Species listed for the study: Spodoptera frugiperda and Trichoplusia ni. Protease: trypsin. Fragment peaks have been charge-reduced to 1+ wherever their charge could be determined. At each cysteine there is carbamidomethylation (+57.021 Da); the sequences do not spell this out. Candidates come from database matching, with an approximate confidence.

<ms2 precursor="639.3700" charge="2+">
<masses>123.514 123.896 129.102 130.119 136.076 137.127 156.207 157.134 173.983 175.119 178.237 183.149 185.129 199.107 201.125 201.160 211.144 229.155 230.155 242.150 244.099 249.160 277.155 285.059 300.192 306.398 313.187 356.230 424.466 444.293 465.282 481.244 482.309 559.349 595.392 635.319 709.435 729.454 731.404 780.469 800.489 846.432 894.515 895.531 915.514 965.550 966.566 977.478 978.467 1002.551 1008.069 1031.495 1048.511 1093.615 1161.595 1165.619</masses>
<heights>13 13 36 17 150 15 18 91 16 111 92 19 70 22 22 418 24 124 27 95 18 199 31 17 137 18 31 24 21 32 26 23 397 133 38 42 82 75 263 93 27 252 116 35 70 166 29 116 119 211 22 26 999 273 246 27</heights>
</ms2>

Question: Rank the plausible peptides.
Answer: ALGAANANLPPLR
ID confidence: 0.99
Competing matches: none close

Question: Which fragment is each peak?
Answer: a(2) at 157.13, y(1) at 175.12, b(2) at 185.13, b(3) at 242.15, b(4) at 313.19, y(4)-NH3 at 465.28, b(6)-NH3 at 481.24, y(4) at 482.31, y(5) at 595.39, y(6) at 709.44, y(7) at 780.47, y(8) at 894.52, y(9) at 965.55, y(11) at 1093.62

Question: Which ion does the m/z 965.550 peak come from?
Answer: The signal at m/z 965.550 corresponds to y(9), namely the last 9 residues (ANANLPPLR), charge 1+.

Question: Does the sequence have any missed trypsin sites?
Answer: No missed cleavages.